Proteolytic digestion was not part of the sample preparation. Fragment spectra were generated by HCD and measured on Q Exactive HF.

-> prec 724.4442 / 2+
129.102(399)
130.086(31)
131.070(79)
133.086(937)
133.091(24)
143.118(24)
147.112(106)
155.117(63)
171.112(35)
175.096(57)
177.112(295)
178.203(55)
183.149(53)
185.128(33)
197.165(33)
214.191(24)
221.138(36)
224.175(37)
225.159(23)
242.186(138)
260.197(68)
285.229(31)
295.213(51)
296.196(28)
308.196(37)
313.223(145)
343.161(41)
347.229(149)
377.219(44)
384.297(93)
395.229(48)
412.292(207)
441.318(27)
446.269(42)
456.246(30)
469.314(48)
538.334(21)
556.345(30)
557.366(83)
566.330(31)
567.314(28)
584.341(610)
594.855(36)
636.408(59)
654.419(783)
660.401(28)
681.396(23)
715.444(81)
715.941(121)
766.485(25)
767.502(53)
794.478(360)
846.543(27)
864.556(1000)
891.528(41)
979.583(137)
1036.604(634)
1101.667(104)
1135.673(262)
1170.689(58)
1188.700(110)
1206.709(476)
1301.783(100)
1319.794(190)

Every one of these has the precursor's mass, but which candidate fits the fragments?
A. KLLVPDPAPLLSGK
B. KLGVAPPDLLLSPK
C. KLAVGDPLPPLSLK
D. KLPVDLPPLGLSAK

Answer: C

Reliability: 0.99
Peak assignments: y1 147.112, y2 260.197, y3 347.229, y5 557.366, y6 654.419, y7 767.502, y8 864.556, y9 979.583, y10 1036.604, y11 1135.673, y12 1206.709, y13 1319.794, y13^2 660.401, b2 242.186, b3 313.223, b4 412.292, b5 469.314, b6 584.341, b7 681.396, b8 794.478, b9 891.528, b9^2 446.269, b11 1101.667, b12 1188.700, b12^2 594.855, b13 1301.783, y1-H2O 129.102, y1-NH3 130.086, y6-H2O 636.408, y8-H2O 846.543, b2-H2O 224.175, b2-NH3 225.159, b3-H2O 295.213, b3-NH3 296.196, b6-H2O 566.330, b6-NH3 567.314, b12-H2O 1170.689, a2 214.191, a3 285.229, a4 384.297, a5 441.318, a6 556.345, a8 766.485, prec-H2O^2 715.444, prec-NH3^2 715.941, int. AV-CO 143.118, int. AV 171.112, int. LA 185.128, int. PLP 308.196, int. AVGD 343.161, int. PPLS 395.229